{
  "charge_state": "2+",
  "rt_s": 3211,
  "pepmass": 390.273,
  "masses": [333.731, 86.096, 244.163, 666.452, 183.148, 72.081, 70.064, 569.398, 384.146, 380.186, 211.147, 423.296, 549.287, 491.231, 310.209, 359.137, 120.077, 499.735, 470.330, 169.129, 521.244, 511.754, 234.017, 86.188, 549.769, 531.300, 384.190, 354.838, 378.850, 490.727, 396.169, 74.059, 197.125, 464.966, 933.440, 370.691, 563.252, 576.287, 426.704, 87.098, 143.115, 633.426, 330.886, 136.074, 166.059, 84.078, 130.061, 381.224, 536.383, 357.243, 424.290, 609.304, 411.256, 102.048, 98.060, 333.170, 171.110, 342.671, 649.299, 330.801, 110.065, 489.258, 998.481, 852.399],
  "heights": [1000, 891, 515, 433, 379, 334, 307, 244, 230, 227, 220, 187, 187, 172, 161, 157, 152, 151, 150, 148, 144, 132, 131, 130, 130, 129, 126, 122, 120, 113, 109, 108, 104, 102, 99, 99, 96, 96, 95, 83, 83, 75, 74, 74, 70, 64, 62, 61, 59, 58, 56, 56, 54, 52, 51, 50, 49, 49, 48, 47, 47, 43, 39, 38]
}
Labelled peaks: 70.064 = imm P, 72.081 = imm V, 86.096 = imm L/I, 87.098 = imm L/I iso1, 183.148 = a2, 211.147 = b2, 244.163 = y2, 310.209 = b3, 333.731 = y6++, 357.243 = y3, 423.296 = b4, 470.330 = y4, 536.383 = b5, 569.398 = y5, 633.426 = b6, 666.452 = y6
Peptide candidates: {"LPVIIPK": "fairly high, 95%"}
Mods: none
Calculated monoisotopic mass: 778.5317 Da
Explained intensity: 52%
Cleavages seen: 6 of 6
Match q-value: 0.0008
Precursor neutral mass: 778.531 Da

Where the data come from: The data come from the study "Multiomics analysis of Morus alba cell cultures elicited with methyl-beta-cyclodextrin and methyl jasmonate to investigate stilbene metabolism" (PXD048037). Sample species: Morus alba. Enzyme used for proteolysis: trypsin. Fragment spectra were generated by CID and measured on 6550 iFunnel Q-TOF LC/MS.